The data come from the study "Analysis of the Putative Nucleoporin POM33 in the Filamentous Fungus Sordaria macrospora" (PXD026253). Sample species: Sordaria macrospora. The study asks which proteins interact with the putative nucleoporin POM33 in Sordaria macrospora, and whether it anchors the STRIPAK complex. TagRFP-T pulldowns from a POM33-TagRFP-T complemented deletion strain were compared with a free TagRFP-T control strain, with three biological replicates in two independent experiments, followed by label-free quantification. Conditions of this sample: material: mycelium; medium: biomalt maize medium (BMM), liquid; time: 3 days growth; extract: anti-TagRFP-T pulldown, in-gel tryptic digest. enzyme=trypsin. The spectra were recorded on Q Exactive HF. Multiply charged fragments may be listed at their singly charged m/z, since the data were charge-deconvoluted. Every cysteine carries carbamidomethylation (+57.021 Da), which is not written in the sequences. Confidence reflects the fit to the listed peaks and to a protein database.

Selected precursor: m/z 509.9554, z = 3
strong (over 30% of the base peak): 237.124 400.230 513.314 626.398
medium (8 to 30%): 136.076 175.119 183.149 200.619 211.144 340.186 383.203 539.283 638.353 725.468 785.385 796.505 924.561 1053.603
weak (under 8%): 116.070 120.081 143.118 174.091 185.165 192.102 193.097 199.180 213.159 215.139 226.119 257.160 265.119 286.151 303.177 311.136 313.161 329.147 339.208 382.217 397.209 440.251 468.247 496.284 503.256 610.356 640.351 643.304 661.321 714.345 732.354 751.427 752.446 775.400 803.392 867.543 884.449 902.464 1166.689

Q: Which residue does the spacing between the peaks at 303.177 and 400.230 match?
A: Observed difference: 97.053. Matching residue: proline (P). Residue mass: 97.053.

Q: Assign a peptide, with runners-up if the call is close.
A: TYPLEGAAVLLPQR, 0.99

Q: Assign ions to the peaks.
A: 400.230 = y_3+, 626.398 = y_5+, 237.124 = a_2+, 513.314 = y_4+, 539.283 = internal PLEGAA, 183.149 = internal PL-CO, 1053.603 = y_10+, 175.119 = y_1+, 340.186 = internal PLE, 725.468 = y_6+, 383.203 = y_3-NH3+, 211.144 = internal PL, 796.505 = y_7+, 924.561 = y_9+, 785.385 = b_8-H2O+, 200.619 = y_3++, 136.076 = immonium Y, 265.119 = b_2+, 468.247 = internal PLEGA, 397.209 = internal PLEG, 803.392 = b_8+, 732.354 = b_7+, 226.119 = internal PQ, 496.284 = y_4-NH3+, 714.345 = b_7-H2O+, 192.102 = y_3-NH3++, 884.449 = b_9-H2O+, 303.177 = y_2+, 185.165 = internal VL-CO, 902.464 = b_9+, 257.160 = y_4++, 775.400 = a_8+, 329.147 = internal EGAA, 213.159 = internal VL, 1166.689 = y_11+, 661.321 = b_6+, 382.217 = y_3-H2O+, 867.543 = y_8+, 286.151 = y_2-NH3+, 643.304 = b_6-H2O+

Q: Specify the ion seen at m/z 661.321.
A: m/z 661.321, ion b_6+, the first 6 residues (TYPLEG), charge 1+.

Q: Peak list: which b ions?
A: b2, b6, b7, b8 and b9.

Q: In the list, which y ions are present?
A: y1, y2, y3, y4, y5, y6, y7, y8, y9, y10 and y11.